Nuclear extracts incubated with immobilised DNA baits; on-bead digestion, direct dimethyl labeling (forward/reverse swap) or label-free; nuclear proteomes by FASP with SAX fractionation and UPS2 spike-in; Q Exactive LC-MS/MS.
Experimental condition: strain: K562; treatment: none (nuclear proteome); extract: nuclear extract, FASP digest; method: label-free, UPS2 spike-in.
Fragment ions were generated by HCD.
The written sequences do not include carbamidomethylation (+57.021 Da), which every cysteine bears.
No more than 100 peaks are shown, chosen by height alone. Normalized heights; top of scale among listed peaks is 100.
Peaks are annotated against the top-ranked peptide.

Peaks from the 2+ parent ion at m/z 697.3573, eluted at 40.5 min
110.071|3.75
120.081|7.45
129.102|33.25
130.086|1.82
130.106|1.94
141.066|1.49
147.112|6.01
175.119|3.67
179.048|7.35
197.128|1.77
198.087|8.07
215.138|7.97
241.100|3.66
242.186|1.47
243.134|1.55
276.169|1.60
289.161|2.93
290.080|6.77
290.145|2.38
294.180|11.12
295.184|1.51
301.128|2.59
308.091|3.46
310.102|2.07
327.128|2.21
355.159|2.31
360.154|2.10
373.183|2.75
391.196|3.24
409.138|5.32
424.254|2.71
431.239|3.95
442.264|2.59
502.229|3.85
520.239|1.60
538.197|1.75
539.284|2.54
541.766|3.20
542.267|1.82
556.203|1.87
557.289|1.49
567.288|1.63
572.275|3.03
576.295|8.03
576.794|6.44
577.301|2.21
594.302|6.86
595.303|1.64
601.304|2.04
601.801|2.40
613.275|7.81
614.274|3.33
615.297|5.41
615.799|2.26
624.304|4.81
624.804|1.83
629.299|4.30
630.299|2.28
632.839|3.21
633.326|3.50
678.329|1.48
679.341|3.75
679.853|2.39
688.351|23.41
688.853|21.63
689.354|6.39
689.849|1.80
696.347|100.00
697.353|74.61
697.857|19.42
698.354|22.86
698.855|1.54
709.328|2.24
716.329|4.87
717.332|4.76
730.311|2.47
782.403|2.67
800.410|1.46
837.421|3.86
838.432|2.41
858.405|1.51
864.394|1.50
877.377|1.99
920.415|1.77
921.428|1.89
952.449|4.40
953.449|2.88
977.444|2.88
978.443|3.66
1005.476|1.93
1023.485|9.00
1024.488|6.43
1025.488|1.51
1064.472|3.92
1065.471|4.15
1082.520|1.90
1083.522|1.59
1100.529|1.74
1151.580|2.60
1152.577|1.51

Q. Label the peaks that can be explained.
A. [(110.071, "immonium H"), (120.081, "immonium F"), (129.102, "y1-H2O"), (130.086, "y1-NH3"), (130.106, "y1-H2O+i"), (147.112, "y1"), (215.138, "a2"), (242.186, "internal LK"), (243.134, "b2"), (276.169, "y2-H2O"), (294.180, "y2"), (295.184, "y2+i"), (301.128, "internal YH"), (424.254, "b4-H2O"), (431.239, "y3"), (442.264, "b4"), (539.284, "b5-H2O"), (541.766, "b9-H2O(2+)"), (542.267, "b9-H2O(2+)+i"), (557.289, "b5"), (567.288, "y9-H2O(2+)"), (576.295, "y9(2+)"), (576.794, "y9(2+)+i"), (577.301, "y9(2+)+2i"), (594.302, "y4"), (595.303, "y4+i"), (615.297, "b10-H2O(2+)"), (615.799, "b10-H2O(2+)+i"), (624.304, "b10(2+)"), (624.804, "b10(2+)+i"), (632.839, "y10(2+)"), (688.351, "prec-H2O(2+)"), (688.853, "prec-H2O(2+)+i"), (689.354, "prec-H2O(2+)+2i"), (697.353, "prec(2+)"), (697.857, "prec(2+)+i"), (698.354, "prec(2+)+2i"), (698.855, "prec(2+)+3i"), (709.328, "y5"), (782.403, "b7-H2O"), (800.410, "b7"), (837.421, "y6"), (952.449, "y7"), (953.449, "y7+i"), (1005.476, "y8-H2O"), (1023.485, "y8"), (1024.488, "y8+i"), (1025.488, "y8+2i"), (1082.520, "b9-H2O"), (1083.522, "b9-H2O+i"), (1100.529, "b9"), (1151.580, "y9"), (1152.577, "y9+i")]

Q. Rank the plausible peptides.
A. ELKADKDYHFK (confidence 99%)